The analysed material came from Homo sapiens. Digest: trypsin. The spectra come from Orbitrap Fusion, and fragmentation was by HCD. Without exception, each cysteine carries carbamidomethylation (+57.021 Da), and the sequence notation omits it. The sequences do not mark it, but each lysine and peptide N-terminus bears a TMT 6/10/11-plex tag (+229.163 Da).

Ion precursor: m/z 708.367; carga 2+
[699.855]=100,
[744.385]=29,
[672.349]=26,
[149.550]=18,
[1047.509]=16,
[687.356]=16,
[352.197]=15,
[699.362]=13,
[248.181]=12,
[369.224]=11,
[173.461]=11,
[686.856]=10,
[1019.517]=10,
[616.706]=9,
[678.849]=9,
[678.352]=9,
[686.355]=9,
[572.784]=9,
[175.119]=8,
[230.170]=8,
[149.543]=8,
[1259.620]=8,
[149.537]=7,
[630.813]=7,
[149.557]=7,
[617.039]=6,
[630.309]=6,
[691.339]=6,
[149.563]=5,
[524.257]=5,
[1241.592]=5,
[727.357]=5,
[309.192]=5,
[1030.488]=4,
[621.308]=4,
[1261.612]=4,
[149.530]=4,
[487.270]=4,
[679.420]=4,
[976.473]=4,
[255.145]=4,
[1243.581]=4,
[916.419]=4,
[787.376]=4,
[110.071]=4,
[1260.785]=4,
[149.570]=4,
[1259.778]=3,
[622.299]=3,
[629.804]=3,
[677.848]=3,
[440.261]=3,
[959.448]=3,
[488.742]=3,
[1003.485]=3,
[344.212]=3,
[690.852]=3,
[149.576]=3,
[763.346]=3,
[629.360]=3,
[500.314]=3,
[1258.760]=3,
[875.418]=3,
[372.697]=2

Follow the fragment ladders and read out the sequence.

Precursor m/z 708.367 at 2+ works out to 1414.719 Da neutral mass.

y ladder as read from the C-terminus, with water plus a proton (19.018) as the base:
y1 175.119: +156.101 = R
y3 369.224: +194.105 = a gap consistent with P + P
y4 440.261: +71.037 = A
y6 672.349: +232.088 = a gap, perhaps M + T
y7 787.376: +115.027 = D
y8 916.419: +129.043 = E
Remainder from the last y ion to MH+: 499.31 = a gap, perhaps N + R, after taking off the terminal +229.16

b series, read from the N-terminus, starting from a proton (1.007):
b1 344.212: +343.205 = N with the terminal +229.16
b2 500.314: +156.102 = R
b3 629.360: +129.046 = E
b4 744.385: +115.025 = D
b5 875.418: +131.033 = M
b6 976.473: +101.055 = T
b7 1047.509: +71.036 = A
Taking water and the last b ion from MH+ leaves 350.21 = a stretch of undetermined residues

Result: NREDMTA(194.105 Da)R, incomplete where a mass is shown.

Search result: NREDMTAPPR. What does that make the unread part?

194.105 Da is PP, whose residues add up to 194.106.
Whole peptide: calculated 1414.719 Da, measured 1414.719.

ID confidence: almost certain
Fragment ions:
- y1, 175.119
- tag ion, 230.170
- y2-NH3, 255.145
- b1, 344.212
- y3-NH3, 352.197
- y3, 369.224
- y4, 440.261
- b6++, 488.742
- b2, 500.314
- b7++, 524.257
- b8++, 572.784
- b9++, 621.308
- b3, 629.360
- y6, 672.349
- prec-H2O++, 699.362
- prec-NH3++, 699.855
- b4-NH3, 727.357
- b4, 744.385
- y7, 787.376
- b5, 875.418
- y8, 916.419
- b6-NH3, 959.448
- b6, 976.473
- a7, 1019.517
- b7-NH3, 1030.488
- b7, 1047.509